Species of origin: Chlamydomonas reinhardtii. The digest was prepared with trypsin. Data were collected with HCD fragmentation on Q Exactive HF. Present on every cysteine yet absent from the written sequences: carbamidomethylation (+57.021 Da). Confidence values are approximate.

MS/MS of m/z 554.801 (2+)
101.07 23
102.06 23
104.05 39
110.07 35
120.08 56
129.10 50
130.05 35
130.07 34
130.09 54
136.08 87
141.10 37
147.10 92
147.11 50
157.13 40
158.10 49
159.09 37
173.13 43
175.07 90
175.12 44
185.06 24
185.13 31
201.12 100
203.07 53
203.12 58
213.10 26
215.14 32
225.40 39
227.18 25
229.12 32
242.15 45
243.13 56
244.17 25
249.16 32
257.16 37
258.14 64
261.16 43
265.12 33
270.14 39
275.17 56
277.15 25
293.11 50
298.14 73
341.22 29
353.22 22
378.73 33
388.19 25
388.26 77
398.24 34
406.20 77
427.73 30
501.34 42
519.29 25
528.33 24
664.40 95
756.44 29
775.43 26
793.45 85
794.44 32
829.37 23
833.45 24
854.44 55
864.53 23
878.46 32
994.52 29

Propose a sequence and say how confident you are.
DSIEYLLQK
Confidence: 99%

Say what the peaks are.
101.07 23 Q immonium
102.06 23 E immonium
104.05 39 n/a
110.07 35 n/a
120.08 56 n/a
129.10 50 y1-H2O
130.05 35 n/a
130.07 34 n/a
130.09 54 y1-NH3
136.08 87 Y immonium
141.10 37 n/a
147.10 92 n/a
147.11 50 y1
157.13 40 n/a
158.10 49 n/a
159.09 37 n/a
173.13 43 n/a
175.07 90 a2
175.12 44 n/a
185.06 24 b2-H2O
185.13 31 n/a
201.12 100 n/a
203.07 53 b2
203.12 58 n/a
213.10 26 n/a
215.14 32 n/a
225.40 39 n/a
227.18 25 n/a
229.12 32 n/a
242.15 45 n/a
243.13 56 n/a
244.17 25 n/a
249.16 32 n/a
257.16 37 y2-H2O
258.14 64 y2-NH3
261.16 43 n/a
265.12 33 n/a
270.14 39 n/a
275.17 56 y2
277.15 25 n/a
293.11 50 n/a
298.14 73 b3-H2O
341.22 29 n/a
353.22 22 n/a
378.73 33 n/a
388.19 25 IEY-H2O internal
388.26 77 y3
398.24 34 n/a
406.20 77 IEY internal
427.73 30 n/a
501.34 42 y4
519.29 25 n/a
528.33 24 n/a
664.40 95 y5
756.44 29 n/a
775.43 26 y6-H2O
793.45 85 y6
794.44 32 n/a
829.37 23 n/a
833.45 24 n/a
854.44 55 n/a
864.53 23 n/a
878.46 32 n/a
994.52 29 n/a

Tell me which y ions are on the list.
y1, y2, y3, y4, y5 and y6.

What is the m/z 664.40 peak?
What appears at m/z 664.40 is y5, namely the last 5 residues (YLLQK), charge 1+.